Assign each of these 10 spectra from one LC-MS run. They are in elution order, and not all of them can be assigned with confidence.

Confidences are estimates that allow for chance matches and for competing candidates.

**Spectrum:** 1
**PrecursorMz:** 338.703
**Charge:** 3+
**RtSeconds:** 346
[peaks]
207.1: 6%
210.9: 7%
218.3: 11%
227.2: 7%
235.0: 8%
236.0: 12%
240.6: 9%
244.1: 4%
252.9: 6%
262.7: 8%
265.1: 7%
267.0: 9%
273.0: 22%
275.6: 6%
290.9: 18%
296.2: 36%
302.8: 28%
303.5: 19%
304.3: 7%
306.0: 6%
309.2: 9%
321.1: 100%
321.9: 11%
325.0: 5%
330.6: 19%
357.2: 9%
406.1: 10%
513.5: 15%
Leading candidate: no confident match
Measured neutral mass: 1013.087 Da

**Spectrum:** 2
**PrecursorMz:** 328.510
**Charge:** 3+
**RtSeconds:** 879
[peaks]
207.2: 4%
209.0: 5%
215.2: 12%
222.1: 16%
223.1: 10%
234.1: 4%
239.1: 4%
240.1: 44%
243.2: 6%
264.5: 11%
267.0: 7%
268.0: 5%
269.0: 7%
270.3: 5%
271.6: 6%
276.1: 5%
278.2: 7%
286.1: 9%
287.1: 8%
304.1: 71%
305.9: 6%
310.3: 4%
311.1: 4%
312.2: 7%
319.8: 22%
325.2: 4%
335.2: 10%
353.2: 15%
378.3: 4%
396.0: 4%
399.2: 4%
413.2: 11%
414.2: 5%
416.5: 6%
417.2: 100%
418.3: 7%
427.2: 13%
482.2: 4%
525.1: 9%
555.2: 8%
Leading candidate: not identified
Measured neutral mass: 982.508 Da

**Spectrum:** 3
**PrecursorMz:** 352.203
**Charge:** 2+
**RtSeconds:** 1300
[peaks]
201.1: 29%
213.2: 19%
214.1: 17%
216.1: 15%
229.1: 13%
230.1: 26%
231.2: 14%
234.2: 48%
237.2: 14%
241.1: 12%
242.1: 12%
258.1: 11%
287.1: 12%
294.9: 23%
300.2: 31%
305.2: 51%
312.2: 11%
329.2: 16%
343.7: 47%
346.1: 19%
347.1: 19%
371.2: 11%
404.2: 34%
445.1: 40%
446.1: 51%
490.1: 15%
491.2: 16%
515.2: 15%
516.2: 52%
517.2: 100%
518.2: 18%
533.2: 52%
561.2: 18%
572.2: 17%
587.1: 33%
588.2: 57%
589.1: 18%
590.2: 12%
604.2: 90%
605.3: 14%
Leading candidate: LVSDAAK - low, 40%; alternatively VLSAADK - very low, 5%; alternatively none of these - low, 55%
The evidence is split between these peptides.
Measured neutral mass: 702.391 Da
Assignments (best match):
201.1  y2-NH3
213.2  b2
300.2  b3
404.2  y4
491.2  y5

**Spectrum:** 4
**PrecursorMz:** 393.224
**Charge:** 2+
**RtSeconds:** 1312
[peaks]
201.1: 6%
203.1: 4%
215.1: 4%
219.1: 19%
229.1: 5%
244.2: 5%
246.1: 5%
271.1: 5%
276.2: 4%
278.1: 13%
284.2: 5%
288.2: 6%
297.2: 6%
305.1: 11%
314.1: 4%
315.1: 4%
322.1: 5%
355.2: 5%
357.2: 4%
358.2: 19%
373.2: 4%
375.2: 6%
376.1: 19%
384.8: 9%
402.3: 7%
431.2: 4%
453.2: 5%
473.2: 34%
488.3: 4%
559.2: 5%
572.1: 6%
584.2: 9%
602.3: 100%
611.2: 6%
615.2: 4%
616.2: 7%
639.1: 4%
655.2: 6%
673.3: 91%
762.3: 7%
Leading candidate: no reliable match
Measured neutral mass: 784.433 Da

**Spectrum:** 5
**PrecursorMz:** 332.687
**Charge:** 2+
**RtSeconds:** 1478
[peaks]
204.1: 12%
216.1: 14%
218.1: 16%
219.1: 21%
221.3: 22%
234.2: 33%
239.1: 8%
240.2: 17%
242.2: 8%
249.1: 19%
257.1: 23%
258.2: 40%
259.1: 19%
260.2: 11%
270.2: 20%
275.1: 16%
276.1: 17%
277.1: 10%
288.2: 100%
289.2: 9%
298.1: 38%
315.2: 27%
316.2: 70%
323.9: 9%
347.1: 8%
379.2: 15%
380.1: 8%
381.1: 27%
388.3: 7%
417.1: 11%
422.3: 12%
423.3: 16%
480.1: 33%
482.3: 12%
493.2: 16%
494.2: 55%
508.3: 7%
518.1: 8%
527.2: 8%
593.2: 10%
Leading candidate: not identified
Measured neutral mass: 663.359 Da

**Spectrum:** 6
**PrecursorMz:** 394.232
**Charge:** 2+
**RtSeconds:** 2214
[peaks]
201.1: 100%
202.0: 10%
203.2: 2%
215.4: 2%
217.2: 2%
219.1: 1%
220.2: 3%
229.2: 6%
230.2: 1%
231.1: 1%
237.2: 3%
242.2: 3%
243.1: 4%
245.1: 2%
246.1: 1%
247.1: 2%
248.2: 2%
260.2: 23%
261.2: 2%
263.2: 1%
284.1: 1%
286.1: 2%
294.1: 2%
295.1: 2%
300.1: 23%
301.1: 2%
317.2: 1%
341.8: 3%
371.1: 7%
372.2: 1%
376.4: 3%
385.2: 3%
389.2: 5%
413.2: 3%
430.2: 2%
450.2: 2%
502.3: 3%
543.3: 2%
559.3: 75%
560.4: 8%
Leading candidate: DIGLELK - moderate, 65%; alternatively none of these - very low, 35%
Measured neutral mass: 786.449 Da
Assignments:
201.1  a2
229.2  b2
242.2  y2-H2O
260.2  y2
389.2  y3
502.3  y4
559.3  y5
560.4  y5 M+1

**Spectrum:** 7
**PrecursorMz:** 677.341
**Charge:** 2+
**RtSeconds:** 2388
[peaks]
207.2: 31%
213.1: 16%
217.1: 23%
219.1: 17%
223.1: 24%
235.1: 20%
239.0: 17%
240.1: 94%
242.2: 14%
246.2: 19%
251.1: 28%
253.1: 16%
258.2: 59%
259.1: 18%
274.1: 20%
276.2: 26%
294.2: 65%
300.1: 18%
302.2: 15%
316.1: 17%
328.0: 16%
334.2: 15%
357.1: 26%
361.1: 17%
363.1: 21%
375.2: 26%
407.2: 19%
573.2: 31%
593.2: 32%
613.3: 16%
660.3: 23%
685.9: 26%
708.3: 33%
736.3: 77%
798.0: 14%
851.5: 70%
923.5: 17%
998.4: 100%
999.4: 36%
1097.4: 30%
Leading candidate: unassigned
Measured neutral mass: 1352.667 Da

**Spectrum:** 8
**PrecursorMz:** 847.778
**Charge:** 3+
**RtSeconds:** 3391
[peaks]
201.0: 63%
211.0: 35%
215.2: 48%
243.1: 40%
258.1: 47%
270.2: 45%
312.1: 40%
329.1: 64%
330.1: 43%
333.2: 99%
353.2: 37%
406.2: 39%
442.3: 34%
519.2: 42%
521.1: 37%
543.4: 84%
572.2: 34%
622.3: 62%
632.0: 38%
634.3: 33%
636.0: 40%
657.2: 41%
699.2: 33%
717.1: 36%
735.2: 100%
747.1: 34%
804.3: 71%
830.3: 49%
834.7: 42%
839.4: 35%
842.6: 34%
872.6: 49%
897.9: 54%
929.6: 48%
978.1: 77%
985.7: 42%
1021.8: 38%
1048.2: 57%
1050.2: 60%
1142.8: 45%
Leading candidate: no confident match
Measured neutral mass: 2540.312 Da

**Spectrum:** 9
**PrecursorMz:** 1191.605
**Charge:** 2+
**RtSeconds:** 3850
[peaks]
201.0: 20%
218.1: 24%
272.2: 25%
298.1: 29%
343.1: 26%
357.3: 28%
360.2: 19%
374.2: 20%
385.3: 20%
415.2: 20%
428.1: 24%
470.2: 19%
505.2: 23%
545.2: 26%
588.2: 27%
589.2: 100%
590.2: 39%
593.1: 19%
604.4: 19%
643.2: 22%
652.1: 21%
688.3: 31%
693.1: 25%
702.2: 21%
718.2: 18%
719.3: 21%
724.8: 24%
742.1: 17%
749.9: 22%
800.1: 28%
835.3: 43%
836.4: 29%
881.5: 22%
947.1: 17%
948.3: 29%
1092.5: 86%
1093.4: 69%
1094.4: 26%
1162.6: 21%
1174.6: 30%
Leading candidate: no reliable match
Measured neutral mass: 2381.195 Da

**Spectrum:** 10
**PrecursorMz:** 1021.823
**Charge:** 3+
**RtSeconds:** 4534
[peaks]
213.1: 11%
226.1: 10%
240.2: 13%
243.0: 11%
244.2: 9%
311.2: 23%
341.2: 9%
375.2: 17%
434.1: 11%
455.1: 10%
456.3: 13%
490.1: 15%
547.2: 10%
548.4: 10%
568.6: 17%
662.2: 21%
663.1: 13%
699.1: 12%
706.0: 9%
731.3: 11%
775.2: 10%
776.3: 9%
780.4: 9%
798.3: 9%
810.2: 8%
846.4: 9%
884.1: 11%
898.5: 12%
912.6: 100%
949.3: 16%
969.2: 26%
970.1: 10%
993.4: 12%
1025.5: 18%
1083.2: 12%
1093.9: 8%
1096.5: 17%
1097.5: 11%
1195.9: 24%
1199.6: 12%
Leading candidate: unidentified
Measured neutral mass: 3062.447 Da

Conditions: Species sampled: Bacillus subtilis subsp. subtilis NCIB 3610 = ATCC 6051 = DSM 10. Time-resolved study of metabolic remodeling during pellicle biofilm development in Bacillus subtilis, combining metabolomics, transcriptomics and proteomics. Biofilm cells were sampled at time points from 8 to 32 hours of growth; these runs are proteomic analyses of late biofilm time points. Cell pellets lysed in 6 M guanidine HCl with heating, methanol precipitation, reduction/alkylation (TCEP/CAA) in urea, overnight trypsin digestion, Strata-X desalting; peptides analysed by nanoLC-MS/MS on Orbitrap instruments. Recorded for this sample: strain: NCIB 3610; material: pellicle biofilm cells; time: 28 h. Peptides were generated by digestion with trypsin. The spectra were recorded with HCD fragmentation. Expect fragment mass errors of up to 0.5 m/z.